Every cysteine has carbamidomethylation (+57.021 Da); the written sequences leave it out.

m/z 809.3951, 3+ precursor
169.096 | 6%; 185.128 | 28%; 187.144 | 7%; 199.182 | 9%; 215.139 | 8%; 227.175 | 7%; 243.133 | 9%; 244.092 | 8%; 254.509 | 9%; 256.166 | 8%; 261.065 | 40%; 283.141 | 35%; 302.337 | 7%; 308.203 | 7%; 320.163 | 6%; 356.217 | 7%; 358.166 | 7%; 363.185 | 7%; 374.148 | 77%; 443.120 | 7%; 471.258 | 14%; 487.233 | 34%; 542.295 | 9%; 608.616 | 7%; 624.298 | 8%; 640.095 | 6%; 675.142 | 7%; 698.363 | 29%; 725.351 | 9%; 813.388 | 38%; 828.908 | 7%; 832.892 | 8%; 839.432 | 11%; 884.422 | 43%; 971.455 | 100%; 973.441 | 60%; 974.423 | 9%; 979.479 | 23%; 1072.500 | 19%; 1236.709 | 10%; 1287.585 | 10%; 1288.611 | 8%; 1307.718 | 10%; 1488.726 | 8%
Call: [Carbamyl]-GCLIIGNPASLSQVSFDNFSEK
Conf.: 0.40
Competing matches: nothing close
Fragment matches: 363.185 = y3; 624.298 = y5; 1072.500 = y9; 1287.585 = y11; 261.065 = b2; 374.148 = b3; 487.233 = b4; 283.141 = internal NPA

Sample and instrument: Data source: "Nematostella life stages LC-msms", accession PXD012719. The sample originates from Nematostella vectensis. Digestion: trypsin. Which instrument? Q Exactive. Fragment m/z values are singly charged equivalents where a charge could be assigned, and as recorded otherwise.